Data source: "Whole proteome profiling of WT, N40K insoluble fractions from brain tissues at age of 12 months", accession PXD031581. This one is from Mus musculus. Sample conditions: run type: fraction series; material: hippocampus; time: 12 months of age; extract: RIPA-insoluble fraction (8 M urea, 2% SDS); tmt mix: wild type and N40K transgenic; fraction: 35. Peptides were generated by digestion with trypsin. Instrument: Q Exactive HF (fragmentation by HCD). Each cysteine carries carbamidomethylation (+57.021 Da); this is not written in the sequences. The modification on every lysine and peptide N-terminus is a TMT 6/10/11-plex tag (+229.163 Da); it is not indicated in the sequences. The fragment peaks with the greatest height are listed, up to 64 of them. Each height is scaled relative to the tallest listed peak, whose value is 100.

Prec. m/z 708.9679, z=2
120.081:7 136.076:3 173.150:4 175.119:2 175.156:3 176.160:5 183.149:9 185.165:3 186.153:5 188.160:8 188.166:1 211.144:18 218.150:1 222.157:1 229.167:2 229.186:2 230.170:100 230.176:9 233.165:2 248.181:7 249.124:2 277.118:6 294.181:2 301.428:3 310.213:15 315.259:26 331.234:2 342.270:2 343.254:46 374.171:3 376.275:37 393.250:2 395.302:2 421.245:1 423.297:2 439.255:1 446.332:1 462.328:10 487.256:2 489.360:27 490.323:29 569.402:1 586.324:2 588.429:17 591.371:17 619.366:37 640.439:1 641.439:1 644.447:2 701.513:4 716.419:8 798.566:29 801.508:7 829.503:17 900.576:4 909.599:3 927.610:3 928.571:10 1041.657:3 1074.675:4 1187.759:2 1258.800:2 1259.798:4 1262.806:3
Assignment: LFEPLVIK
How sure: almost certain
Modified residues: only the fixed ones | Molecular formula: C64[13C]8H119N11[15N]2O15 | Calculated monoisotopic mass: 1415.9158 Da | Precursor mass error: +3.9 ppm | Explained intensity: 85% | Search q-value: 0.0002 | Protein: Huntingtin (Htt, P42859) | Organism: Mus musculus | Neutral mass: 1415.921 Da | Residues whose order the peaks leave open: none
Matched peaks:
120.081 7 immonium F
136.076 3 none
173.150 4 none
175.119 2 none
175.156 3 none
176.160 5 none
183.149 9 internal PL-CO
185.165 3 none
186.153 5 none
188.160 8 none
188.166 1 none
211.144 18 internal PL
218.150 1 none
222.157 1 none
229.167 2 none
229.186 2 none
230.170 100 intact tag
230.176 9 none
233.165 2 none
248.181 7 none
249.124 2 internal FE-CO
277.118 6 internal FE
294.181 2 none
301.428 3 none
310.213 15 internal PLV
315.259 26 a1
331.234 2 none
342.270 2 none
343.254 46 b1
374.171 3 internal FEP
376.275 37 y1
393.250 2 none
395.302 2 none
421.245 1 none
423.297 2 internal PLVI
439.255 1 internal EPLV
446.332 1 none
462.328 10 a2
487.256 2 internal FEPL
489.360 27 y2
490.323 29 b2
569.402 1 none
586.324 2 none
588.429 17 y3
591.371 17 a3
619.366 37 b3
640.439 1 none
641.439 1 none
644.447 2 none
701.513 4 y4
716.419 8 b4
798.566 29 y5
801.508 7 a5
829.503 17 b5
900.576 4 a6
909.599 3 y6-H2O
927.610 3 y6
928.571 10 b6
1041.657 3 b7
1074.675 4 y7
1187.759 2 none
1258.800 2 none
1259.798 4 none
1262.806 3 none